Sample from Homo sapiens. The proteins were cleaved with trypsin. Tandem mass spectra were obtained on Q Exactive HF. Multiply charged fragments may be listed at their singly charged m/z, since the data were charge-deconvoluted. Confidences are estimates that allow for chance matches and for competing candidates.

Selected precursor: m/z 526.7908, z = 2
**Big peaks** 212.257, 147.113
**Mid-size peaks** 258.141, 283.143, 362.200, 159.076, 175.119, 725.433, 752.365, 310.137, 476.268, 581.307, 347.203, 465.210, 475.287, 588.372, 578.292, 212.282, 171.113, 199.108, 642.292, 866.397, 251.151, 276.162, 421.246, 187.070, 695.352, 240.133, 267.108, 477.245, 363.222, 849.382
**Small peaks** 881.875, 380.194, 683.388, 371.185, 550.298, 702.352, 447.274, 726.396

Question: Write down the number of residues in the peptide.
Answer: Length: 9 residues.

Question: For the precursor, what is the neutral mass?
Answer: 1051.567 Da = 2 × (m/z − 1.00728).

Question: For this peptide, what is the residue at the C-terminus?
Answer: Lysine, K.

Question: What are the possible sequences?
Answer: TPEHLISQK
Est. probability: 99%
Lower-ranked matches: -

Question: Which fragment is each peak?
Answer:
ion	m/z
y1	147.11
a2	171.11
b2	199.11
y2-NH3	258.14
b3-H2O	310.14
y3	362.20
y6 2+	363.22
EHL internal	380.19
b4	465.21
y4	475.29
y8 2+	476.27
PEHL internal	477.25
a5	550.30
b5	578.29
y5	588.37
y6	725.43

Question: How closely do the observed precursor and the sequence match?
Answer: Referenced to the computed m/z of 526.7904, the error is +0.8 ppm.

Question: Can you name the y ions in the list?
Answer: y1, y3, y4, y5, y6 and y8.